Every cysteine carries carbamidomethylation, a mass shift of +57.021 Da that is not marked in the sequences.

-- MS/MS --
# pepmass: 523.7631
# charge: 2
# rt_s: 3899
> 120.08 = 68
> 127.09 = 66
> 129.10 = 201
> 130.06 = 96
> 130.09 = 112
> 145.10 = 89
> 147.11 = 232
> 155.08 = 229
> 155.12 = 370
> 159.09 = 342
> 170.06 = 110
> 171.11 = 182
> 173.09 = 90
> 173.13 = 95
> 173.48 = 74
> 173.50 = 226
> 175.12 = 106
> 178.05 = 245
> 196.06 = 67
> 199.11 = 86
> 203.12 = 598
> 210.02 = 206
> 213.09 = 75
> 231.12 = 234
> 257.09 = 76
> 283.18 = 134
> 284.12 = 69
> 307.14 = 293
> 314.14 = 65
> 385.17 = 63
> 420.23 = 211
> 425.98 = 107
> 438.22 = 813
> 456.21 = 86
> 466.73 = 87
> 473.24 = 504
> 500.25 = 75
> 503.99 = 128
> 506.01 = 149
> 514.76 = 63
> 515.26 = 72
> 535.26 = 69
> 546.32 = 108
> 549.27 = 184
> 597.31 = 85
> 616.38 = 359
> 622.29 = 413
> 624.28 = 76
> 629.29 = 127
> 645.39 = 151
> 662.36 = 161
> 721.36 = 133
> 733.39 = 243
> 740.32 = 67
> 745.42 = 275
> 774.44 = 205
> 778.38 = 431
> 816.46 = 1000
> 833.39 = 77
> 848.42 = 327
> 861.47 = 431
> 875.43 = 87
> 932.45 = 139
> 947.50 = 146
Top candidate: TPDAIELCK (confidence 99%)
Modified residues: only the fixed ones; Formula: C44H75N11O16S; Mass error: +0.2 ppm; Intensity explained: 25%; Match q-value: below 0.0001; Source protein: Acetyl-coenzyme A transporter 1 (Slc33a1, Q99J27); Position in protein: 490-498; Protein's organism: Mus musculus; Neutral mass: 1045.512 Da; Order taken from the database: none
Annotation: 129.10 -> y1-H2O; 130.09 -> y1-NH3; 147.11 -> y1; 171.11 -> a2; 199.11 -> b2; 284.12 -> internal PDA; 307.14 -> y2; 314.14 -> b3; 385.17 -> b4; 420.23 -> y3; 473.24 -> y8^2+; 514.76 -> p-H2O^2+; 515.26 -> p-H2O^2+ 13C; 549.27 -> y4; 662.36 -> y5; 733.39 -> y6; 848.42 -> y7
Further peaks fit a co-eluting peptide: LGPGVSDICK (2+, m/z 523.27): 535.26 -> y4; 622.29 -> y5; 721.36 -> y6; 778.38 -> y7; 875.43 -> y8; 932.45 -> y9

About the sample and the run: Biological source: Mus musculus. Digestion protease: trypsin. Spectra from Orbitrap Fusion Lumos, fragmentation method HCD.